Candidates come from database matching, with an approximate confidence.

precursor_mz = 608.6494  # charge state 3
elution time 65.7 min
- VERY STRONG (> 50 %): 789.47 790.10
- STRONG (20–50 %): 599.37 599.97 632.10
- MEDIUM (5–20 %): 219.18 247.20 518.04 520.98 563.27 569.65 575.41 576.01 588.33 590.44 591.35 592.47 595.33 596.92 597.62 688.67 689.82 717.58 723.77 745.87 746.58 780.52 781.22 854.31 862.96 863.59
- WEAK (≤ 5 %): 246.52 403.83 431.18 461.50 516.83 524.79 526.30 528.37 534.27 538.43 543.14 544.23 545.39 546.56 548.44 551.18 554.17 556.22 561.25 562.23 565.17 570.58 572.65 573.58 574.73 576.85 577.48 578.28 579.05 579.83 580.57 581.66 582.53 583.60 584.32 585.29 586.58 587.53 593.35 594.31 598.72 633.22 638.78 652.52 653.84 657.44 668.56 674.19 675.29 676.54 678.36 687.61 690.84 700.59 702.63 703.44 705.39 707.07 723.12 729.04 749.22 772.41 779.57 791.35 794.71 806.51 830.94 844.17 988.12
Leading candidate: VFSDILDIDKGNNFAR
Certainty: firm, 99%
PTMs: none | Elemental formula: C81H126N22O26 | Intensity explained: 44% | Cleavages seen: 9 of 15 | Stretches of unproven order: S3-D4, I8-D9, G11-F14, A15-R16
Labelled peaks: 789.47 is y14++ | 790.10 is b14++ | 632.10 is y11++ | 780.52 is y14-H2O++ | 575.41 is y10++ | 688.67 is y12++ | 518.04 is y9++ | 247.20 is b2 | 862.96 is y15++ | 219.18 is a2 | 772.41 is b7-H2O | 562.23 is b5 | 675.29 is b6 | 678.36 is y6 | 806.51 is y7

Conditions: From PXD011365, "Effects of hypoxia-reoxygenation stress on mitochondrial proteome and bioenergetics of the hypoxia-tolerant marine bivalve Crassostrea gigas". Sample from Magallana gigas. The sample: material: gill mitochondria. Proteins were subjected to digestion with trypsin. For these spectra the fragmentation method was CID. Fragment tolerance: 0.5 m/z.